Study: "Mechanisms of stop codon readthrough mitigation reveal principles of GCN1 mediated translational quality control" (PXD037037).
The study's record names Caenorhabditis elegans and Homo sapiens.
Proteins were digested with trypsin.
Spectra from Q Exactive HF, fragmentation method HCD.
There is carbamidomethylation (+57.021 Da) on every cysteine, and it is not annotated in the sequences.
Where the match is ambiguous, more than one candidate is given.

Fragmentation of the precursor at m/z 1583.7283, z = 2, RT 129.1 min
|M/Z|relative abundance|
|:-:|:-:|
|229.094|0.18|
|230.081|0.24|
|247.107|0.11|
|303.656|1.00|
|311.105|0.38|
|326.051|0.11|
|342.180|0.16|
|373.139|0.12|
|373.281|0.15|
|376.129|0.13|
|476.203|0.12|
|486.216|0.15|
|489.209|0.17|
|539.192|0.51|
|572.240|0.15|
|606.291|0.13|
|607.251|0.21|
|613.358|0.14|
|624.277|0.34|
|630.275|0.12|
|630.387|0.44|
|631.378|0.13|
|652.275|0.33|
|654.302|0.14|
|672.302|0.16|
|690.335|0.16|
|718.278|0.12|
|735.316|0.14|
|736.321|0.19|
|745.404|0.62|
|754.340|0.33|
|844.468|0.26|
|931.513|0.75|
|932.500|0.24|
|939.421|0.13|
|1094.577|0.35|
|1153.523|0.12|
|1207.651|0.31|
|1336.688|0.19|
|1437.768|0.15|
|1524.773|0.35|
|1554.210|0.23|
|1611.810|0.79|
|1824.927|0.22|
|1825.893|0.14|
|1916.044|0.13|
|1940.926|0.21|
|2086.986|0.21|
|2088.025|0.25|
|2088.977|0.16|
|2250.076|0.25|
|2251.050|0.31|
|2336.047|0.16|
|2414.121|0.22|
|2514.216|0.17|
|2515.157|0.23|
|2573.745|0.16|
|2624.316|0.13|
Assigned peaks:
mz,ion
373.28,y3
630.39,y5
745.40,y6
844.47,y7
931.51,y8
1094.58,y9
1207.65,y10
1336.69,y11
1437.77,y12
1524.77,y13
1611.81,y14
1825.89,y16
1940.93,y17
2088.03,y18
2251.05,y19
2414.12,y20
2515.16,y21
311.11,b2
539.19,b4
652.28,b5
613.36,y5-NH3
247.11,b2-CH4SO
735.32,b6-H2O
624.28,a5
229.09,int(NN)
376.13,int(M[Oxidation]NN)
486.22,int(DQEL)
489.21,int(M[Oxidation]NNI)
Sequences that fit:
1. YM[Oxidation]NNITYYFDN[Deamidated]VSSTELYSVDQELLK (90%)
Modified residues: oxidation on M2 and deamidation on N11
Monoisotopic mass: 3165.4376 Da
Error: +1.4 ppm
Explained intensity: 58%
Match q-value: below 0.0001
Protein match: La-related protein 1 (LARP1, Q6PKG0)
Species: Homo sapiens
Order not fixed by the main ion series: Y1-M2, N11-V12, Q22-E23, L24-K26